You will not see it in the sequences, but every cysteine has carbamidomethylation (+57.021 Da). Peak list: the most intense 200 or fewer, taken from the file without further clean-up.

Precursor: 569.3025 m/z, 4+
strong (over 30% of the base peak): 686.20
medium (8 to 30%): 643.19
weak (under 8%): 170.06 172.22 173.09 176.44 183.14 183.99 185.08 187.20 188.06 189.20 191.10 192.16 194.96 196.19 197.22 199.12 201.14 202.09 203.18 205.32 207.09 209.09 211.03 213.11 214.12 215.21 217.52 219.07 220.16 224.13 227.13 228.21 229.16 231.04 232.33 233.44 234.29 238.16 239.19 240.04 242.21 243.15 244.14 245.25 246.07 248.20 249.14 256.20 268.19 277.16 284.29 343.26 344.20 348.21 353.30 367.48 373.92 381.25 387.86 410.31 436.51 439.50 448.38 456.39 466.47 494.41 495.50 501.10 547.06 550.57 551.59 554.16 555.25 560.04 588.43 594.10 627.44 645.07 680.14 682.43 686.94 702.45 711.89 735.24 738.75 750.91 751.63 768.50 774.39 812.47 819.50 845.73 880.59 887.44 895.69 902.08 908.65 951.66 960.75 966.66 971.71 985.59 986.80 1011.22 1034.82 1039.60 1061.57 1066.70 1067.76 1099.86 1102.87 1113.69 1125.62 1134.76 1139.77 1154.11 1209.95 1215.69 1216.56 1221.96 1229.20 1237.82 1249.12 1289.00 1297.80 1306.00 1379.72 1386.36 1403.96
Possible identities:
1) AFEFR[+10.0083]LPDIGEGIHEGEIVK[+8.0142] (confidence 0.90)
Formula: C91[13C]12H158N20[15N]6O31
Observed mass: 2273.181 Da
Identified fragments: 191.10 -> a2 | 501.10 -> y14³⁺ | 588.43 -> y11²⁺ | 594.10 -> y16³⁺ | 645.07 -> y12²⁺ | 680.14 -> y18-H2O³⁺ | 686.20 -> y18³⁺ | 735.24 -> y19³⁺ | 750.91 -> y14²⁺

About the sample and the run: The biological material was derived from Staphylococcus aureus subsp. aureus str. Newman. Experimental condition: strain: Newman; material: cells; medium: chemically defined medium without methionine; treatment: methionine addition after methionine deprivation; dose: 10 mM methionine. Protease: trypsin. Fragment tolerance: 0.5 m/z.